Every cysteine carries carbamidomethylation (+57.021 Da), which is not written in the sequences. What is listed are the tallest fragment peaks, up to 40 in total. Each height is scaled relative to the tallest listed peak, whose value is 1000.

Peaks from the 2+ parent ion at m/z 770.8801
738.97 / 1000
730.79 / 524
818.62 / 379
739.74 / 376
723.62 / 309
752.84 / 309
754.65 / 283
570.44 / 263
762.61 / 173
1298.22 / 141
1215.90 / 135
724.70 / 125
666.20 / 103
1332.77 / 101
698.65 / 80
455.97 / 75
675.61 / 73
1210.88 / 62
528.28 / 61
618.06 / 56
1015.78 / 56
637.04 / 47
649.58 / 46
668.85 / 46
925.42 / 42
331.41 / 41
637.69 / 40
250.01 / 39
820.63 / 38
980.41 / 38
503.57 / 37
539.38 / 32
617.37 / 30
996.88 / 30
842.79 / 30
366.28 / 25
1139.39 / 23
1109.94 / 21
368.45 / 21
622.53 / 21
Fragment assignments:
331.41: y3
528.28: b4-NH3
539.38: y5
570.44: b10^2
649.58: b12^2
675.61: a6
723.62: y7
724.70: y7+i
818.62: b7
820.63: y8-H2O
1109.94: y11
1210.88: b11
Ranking:
1) M[Oxidation]RQIASDSPHASPK (secure)
Modified residues: oxidation on M1 | Chemical formula: C63H105N21O22S | Calculated mass: 1539.7464 Da | Precursor mass error: -0.5 ppm | Backbone bonds with an ion: 6 of 13 | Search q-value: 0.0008 | Protein: Protein TANC2 (TANC2, Q9HCD6) | Location: 393-406 | Precursor neutral mass: 1539.746 Da

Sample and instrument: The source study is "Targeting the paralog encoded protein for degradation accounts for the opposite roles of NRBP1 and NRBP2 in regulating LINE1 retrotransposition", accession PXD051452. The biological material was derived from Homo sapiens. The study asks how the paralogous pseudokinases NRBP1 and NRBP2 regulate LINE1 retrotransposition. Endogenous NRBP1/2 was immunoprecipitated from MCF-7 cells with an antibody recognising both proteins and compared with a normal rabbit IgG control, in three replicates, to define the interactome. The sample: strain: MCF-7; material: cells; extract: immunoprecipitate, in-gel trypsin digest. The peptides result from digestion with trypsin. MS2 resolution: low (0.5 m/z tolerance).